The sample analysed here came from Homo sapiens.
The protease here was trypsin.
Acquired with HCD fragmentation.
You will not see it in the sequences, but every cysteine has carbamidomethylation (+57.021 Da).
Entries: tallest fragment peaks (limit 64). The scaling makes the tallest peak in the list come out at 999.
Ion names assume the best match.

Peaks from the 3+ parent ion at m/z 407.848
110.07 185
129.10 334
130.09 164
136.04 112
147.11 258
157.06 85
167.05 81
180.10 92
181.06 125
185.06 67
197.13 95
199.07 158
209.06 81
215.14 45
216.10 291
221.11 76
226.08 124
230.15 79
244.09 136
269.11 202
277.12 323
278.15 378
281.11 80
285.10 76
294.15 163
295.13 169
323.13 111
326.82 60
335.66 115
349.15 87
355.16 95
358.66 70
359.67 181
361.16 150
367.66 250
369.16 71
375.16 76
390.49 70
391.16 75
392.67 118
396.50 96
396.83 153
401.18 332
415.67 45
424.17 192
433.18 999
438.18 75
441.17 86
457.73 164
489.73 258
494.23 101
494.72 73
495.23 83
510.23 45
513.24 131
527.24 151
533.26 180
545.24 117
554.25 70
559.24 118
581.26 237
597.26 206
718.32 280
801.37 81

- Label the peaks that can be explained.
  - y1 +K, 147.11
- y2 +M, 278.15
- y4 +SE, 494.23
- y5 +S, 581.26
- y6 +H, 718.32
- y6++, 359.67
- y7++ +M(+15.99), 433.18
- y8++ +I, 489.73
- y9++ +E, 554.25
- b2 +NE, 244.09
- y1-H2O, 129.10
- y1-NH3, 130.09
- y7-CH4SO++, 401.18
- y7-H2O++, 424.17
- y8-CH4SO++, 457.73
- y9-H2O++, 545.24
- b2-H2O, 226.08
- a2, 216.10
- int(M(+15.99)H), 285.10
- int(HSSE), 441.17
- H immonium, 110.07

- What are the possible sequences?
  NEIM(+15.99)HSSEMK 0.95

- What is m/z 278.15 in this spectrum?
  m/z 278.15 is due to y2, that is, the last 2 residues (MK), charge 1+.

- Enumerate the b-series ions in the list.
  b2.